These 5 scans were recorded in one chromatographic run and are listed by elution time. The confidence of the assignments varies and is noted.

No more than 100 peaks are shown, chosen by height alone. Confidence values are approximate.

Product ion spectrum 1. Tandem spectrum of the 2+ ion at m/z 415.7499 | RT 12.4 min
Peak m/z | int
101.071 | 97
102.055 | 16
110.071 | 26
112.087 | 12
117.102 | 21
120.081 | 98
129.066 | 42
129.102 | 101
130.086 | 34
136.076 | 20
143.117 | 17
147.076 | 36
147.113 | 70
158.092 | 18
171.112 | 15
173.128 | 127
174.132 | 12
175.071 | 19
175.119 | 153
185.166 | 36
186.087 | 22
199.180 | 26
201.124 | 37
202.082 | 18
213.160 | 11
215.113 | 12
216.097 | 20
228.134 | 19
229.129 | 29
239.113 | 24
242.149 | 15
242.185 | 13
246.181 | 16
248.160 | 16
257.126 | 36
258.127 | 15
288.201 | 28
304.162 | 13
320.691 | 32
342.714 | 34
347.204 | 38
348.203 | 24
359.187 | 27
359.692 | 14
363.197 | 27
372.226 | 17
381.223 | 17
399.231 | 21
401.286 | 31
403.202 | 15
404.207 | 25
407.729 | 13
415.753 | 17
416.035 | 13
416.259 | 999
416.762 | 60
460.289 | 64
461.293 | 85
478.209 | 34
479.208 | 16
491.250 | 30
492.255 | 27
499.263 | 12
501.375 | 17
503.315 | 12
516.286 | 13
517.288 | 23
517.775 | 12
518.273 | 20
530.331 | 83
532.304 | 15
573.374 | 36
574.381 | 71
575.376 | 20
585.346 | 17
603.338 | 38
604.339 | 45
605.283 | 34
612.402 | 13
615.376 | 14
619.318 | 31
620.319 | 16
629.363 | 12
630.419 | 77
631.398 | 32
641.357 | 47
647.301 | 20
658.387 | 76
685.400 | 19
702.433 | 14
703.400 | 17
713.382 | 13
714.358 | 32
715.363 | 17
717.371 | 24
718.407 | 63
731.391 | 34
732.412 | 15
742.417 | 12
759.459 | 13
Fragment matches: -
First choice: unidentified
Observed mass: 829.485 Da

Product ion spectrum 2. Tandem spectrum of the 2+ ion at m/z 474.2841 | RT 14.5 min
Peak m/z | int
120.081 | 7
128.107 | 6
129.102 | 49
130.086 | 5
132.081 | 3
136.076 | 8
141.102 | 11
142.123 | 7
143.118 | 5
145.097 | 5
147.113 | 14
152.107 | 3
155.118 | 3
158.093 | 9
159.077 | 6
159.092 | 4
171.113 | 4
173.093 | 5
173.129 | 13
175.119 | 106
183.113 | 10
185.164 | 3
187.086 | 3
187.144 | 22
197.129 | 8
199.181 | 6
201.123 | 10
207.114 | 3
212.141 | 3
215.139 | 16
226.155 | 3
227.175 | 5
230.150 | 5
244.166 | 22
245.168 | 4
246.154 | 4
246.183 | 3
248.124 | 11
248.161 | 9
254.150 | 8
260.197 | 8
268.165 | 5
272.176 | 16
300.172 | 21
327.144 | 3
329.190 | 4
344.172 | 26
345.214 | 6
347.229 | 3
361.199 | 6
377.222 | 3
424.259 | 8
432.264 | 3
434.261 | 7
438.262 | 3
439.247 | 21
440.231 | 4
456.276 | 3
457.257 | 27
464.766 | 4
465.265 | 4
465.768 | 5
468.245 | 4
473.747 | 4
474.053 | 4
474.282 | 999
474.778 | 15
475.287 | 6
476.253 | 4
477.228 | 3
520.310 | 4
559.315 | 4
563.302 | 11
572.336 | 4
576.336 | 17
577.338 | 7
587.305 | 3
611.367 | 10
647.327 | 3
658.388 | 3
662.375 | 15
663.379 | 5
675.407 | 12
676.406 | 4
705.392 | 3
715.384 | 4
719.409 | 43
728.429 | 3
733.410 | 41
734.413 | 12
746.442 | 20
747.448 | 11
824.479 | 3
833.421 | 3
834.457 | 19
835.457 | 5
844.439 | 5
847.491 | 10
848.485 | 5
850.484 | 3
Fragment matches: -
First choice: unassigned
Observed mass: 946.554 Da

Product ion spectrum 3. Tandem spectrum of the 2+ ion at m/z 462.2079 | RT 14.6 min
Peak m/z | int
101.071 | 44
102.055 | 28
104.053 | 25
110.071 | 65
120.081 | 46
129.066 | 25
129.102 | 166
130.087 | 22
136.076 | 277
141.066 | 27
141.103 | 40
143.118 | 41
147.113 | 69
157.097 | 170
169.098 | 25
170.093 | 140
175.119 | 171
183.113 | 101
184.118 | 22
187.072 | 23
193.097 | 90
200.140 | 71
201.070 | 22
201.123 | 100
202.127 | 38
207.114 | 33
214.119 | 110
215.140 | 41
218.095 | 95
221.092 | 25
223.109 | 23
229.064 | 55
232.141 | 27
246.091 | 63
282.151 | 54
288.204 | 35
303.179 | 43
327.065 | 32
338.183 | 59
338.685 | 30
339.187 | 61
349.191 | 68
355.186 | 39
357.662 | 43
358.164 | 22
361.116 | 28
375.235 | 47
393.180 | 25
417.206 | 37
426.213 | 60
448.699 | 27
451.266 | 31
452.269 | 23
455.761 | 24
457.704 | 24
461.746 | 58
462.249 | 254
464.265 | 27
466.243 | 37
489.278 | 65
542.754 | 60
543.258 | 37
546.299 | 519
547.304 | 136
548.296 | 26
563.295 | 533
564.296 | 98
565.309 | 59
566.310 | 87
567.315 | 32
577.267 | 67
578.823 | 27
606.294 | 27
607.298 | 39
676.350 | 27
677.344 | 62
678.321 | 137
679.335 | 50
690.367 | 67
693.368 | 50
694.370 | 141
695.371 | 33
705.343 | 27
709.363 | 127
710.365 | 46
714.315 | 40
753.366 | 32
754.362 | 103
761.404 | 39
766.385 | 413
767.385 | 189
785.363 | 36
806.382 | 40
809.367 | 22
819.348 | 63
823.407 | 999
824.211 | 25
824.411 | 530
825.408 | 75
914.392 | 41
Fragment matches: -
First choice: not identified
Observed mass: 922.401 Da

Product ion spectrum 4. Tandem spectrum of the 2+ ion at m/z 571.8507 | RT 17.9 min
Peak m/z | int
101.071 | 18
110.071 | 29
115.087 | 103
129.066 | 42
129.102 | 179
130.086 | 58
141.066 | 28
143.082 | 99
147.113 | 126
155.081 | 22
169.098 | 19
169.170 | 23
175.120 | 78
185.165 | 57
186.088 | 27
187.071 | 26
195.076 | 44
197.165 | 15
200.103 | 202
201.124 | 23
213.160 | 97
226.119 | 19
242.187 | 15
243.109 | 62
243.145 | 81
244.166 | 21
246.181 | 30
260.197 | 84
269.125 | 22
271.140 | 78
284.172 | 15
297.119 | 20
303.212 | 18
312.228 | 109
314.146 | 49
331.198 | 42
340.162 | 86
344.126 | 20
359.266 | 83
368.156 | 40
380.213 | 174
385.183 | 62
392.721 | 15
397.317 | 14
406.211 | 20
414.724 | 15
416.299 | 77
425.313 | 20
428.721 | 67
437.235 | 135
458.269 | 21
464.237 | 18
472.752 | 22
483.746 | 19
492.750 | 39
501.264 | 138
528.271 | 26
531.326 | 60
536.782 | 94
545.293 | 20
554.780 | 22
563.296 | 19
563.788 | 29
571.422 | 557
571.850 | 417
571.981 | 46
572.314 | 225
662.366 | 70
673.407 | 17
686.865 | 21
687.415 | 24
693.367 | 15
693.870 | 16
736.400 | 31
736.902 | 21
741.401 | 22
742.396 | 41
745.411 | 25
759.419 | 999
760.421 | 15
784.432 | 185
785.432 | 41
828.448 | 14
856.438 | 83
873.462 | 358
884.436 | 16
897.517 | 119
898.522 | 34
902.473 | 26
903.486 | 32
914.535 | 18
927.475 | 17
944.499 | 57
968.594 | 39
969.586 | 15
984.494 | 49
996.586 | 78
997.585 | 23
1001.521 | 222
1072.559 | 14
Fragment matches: 147.11 (y1+ +K), 246.18 (y2+ +V), 359.27 (y3+ +L), 784.43 (b7+), 392.72 (b7++), 897.52 (b8+ +L), 996.59 (b9+ +V), 129.10 (y1-H2O+), 130.09 (y1-NH3+), 968.59 (a9+), 571.85 (p++), 101.07 (Imm-Q), 785.43 (b7+ isotope), 898.52 (b8+ isotope), 997.59 (b9+ isotope)
First choice: RVLQTADLVK
Match probability: 40%
Alternative assignments: something else 60%
Observed mass: 1141.687 Da

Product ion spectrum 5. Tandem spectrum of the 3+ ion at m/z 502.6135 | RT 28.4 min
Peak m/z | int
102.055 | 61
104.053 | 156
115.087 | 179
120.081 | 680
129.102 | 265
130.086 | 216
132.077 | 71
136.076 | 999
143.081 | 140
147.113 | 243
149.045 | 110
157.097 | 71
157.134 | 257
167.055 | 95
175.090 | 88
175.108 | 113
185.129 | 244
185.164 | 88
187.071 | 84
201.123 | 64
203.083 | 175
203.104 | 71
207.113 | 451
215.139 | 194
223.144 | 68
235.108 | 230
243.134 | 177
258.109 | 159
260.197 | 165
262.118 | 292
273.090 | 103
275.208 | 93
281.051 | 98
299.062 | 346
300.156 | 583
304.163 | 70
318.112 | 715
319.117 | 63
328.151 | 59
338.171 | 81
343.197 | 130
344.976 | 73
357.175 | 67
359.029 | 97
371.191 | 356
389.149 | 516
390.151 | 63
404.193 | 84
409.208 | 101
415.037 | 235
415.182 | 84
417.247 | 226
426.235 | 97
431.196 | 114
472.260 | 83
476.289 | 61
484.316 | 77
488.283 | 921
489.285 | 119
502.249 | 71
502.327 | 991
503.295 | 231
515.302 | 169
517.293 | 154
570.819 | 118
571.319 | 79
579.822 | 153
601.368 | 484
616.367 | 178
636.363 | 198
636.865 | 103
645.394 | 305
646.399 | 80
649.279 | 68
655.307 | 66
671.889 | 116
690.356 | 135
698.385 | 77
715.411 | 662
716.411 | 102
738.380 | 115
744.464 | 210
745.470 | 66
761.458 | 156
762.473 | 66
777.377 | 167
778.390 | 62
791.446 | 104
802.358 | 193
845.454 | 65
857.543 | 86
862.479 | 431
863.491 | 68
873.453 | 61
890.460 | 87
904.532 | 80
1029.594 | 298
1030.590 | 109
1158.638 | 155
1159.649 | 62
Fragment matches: -
First choice: not identified
Observed mass: 1504.819 Da

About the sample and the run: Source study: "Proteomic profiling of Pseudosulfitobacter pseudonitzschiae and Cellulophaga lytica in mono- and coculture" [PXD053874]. Species listed for the study: Cellulophaga lytica and Pseudosulfitobacter pseudonitzschiae. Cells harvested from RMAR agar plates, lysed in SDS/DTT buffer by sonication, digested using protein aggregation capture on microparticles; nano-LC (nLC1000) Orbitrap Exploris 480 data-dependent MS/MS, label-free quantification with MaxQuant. Experimental condition: material: cells from agar colonies; medium: RMAR agar (1.2% agar). Digestion protease: trypsin. MS2 spectra: HCD, acquired on Orbitrap Exploris 480.